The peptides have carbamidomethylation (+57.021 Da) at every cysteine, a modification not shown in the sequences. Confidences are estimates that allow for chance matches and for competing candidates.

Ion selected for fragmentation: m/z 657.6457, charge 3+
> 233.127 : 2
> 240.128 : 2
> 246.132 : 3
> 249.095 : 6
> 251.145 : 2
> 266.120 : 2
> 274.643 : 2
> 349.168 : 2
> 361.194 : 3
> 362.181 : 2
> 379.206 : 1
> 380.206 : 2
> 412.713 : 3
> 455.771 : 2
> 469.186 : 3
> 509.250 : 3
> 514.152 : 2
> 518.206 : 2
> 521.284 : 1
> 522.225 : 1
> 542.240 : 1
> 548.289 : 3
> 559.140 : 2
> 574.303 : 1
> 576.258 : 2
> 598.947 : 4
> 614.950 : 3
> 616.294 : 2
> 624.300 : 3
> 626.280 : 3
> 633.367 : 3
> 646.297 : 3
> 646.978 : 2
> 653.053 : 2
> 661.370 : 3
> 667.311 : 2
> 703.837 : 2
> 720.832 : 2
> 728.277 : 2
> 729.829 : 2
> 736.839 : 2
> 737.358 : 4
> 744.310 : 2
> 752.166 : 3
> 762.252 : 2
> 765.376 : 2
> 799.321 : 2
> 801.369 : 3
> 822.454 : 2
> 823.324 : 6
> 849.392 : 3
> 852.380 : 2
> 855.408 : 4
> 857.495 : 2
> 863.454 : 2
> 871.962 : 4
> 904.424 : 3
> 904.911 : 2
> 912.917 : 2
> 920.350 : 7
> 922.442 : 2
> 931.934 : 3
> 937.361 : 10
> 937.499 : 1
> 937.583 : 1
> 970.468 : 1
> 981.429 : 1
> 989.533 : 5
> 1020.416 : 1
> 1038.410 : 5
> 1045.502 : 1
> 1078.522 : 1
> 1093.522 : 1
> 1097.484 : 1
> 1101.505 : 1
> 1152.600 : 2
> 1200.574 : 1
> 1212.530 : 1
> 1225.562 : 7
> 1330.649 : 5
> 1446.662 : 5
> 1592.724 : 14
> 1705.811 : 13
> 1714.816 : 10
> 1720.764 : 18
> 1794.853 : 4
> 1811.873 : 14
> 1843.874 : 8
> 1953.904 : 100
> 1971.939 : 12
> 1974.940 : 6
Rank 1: QHLFDLTDRDSFFDSK - probable, 90%
Modifications: none
Chemical formula: C88H127N23O29
Precursor mass error: -0.9 ppm
Protein: Anoctamin-1 (Ano1, Q8BHY3)
Assignments:
249.095,b2-NH3
266.120,b2
349.168,y3
361.194,b3-H2O
362.181,b3-NH3
379.206,b3
509.250,b4-NH3
626.280,y5-NH3
729.829,b12-NH3²⁺
737.358,b6-NH3
912.917,b15²⁺
970.468,b8
1330.649,y11
1592.724,y13
1705.811,y14
1720.764,b14-NH3

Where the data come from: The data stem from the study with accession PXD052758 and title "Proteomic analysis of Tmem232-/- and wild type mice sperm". This sample is of Mus musculus origin. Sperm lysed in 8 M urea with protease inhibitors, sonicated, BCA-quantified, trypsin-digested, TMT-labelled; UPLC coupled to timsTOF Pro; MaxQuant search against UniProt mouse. The sample: material: sperm from caudal epididymis; time: 8 weeks old; multiplexed genotypes: Tmem232 knockout and wild type. Proteolysis: trypsin. Data were collected on timsTOF Pro. The peak lists were processed by MaxQuant, which moves fragments of known charge to their 1+ m/z.